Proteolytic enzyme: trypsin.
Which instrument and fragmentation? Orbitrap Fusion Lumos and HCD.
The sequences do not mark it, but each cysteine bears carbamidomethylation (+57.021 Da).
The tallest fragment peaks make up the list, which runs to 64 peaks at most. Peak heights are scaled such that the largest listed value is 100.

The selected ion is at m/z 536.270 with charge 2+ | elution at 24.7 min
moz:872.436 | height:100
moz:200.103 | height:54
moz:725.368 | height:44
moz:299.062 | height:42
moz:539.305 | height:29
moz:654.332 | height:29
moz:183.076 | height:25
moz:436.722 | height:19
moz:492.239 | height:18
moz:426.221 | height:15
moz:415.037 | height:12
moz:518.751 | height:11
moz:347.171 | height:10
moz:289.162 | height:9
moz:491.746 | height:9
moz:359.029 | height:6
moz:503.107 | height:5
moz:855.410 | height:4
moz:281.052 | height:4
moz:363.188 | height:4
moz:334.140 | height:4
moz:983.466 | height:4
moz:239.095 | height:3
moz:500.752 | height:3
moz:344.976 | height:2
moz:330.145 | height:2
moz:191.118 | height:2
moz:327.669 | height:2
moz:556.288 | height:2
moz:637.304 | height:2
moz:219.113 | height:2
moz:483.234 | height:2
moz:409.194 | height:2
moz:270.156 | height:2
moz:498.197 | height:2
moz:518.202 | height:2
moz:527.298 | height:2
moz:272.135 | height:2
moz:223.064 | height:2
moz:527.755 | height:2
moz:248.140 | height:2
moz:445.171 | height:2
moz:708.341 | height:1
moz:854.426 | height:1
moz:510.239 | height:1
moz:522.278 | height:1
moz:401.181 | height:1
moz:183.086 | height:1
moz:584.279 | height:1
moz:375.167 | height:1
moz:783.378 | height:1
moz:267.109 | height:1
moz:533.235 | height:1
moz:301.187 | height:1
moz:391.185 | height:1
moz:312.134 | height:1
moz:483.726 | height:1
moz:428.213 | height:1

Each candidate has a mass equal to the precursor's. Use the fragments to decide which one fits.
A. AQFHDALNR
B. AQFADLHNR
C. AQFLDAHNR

It is B, AQFADLHNR.

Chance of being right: 0.99
Peak assignments: 289.162 y2, 426.221 y3, 539.305 y4, 270.156 y4²⁺, 654.332 y5, 327.669 y5²⁺, 725.368 y6, 363.188 y6²⁺, 872.436 y7, 436.722 y7²⁺, 500.752 y8²⁺, 200.103 b2, 347.171 b3, 533.235 b5, 783.378 b7, 272.135 y2-NH3, 409.194 y3-NH3, 522.278 y4-NH3, 637.304 y5-NH3, 708.341 y6-NH3, 854.426 y7-H2O, 855.410 y7-NH3, 428.213 y7-NH3²⁺, 983.466 y8-NH3, 491.746 y8-H2O²⁺, 492.239 y8-NH3²⁺, 183.076 b2-NH3, 330.145 b3-NH3, 401.181 b4-NH3, 527.755 precursor-NH3²⁺, 191.118 internal FA-CO, 219.113 internal FA, 334.140 internal FAD